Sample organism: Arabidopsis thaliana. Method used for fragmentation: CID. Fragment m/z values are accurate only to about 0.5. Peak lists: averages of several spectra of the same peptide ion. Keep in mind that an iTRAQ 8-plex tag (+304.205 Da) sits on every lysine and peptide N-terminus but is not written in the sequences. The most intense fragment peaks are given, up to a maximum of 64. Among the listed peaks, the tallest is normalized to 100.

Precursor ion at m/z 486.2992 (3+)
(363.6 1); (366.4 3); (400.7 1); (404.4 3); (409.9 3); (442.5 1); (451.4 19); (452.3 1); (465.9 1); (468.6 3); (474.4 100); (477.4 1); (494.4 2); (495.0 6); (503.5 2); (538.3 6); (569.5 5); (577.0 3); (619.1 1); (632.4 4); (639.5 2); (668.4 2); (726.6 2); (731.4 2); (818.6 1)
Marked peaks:
b4^2: 366.4
b1: 404.4
b5^2: 409.9
y1: 451.4
y1+i: 452.3
b7-18^2: 495.0
y2: 538.3
b3: 632.4
b5: 818.6
Best hit: VVEVSTSK
Match confidence: 0.99
Competing matches: none in contention
Elemental formula: C50[13C]14H113N15[15N]2O20; Calculated monoisotopic mass: 1455.8758 Da; Explained intensity: 26%; Bond coverage: 6 of 7